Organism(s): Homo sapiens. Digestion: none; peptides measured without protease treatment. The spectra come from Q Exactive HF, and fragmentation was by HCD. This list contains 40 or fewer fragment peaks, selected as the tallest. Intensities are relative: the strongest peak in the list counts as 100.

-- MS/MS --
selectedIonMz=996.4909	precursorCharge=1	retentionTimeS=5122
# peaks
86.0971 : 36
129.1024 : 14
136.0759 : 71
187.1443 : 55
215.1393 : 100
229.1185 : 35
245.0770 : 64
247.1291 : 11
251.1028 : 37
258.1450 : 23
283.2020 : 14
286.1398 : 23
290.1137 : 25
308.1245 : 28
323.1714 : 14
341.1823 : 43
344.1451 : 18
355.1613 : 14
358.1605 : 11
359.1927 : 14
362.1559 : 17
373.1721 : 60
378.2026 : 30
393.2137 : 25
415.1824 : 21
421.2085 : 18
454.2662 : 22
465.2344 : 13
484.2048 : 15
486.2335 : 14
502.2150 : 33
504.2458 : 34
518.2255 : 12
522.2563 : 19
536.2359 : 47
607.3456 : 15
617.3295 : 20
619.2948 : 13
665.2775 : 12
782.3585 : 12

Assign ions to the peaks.
247.1291: y2 +EV | 362.1559: y3 +D | 619.2948: y6 +SGL | 782.3585: y7 +Y | 215.1393: b2 +TL | 378.2026: b3 +Y | 465.2344: b4 +S | 522.2563: b5 +G | 229.1185: y2-H2O | 344.1451: y3-H2O | 504.2458: b5-H2O | 617.3295: b6-H2O | 187.1443: a2 | 258.1450: int SGL | 286.1398: int GLD | 290.1137: int YSG-H2O | 308.1245: int YSG | 358.1605: int LDE | 373.1721: int SGLD | 415.1824: int GLDE | 421.2085: int LYSG | 86.0971: immonium L/I | 136.0759: immonium Y

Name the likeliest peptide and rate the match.
TLYSGLDEV
Conf.: very high, 99%
Runners-up: none

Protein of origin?
Cyclic AMP-dependent transcription factor ATF-6 beta (ATF6B, Q99941), residues 33 to 41.

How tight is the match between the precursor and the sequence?
Theoretical m/z 996.4884; mass error +2.5 ppm.

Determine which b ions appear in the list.
b2, b3, b4 and b5.

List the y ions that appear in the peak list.
y2, y3, y6 and y7.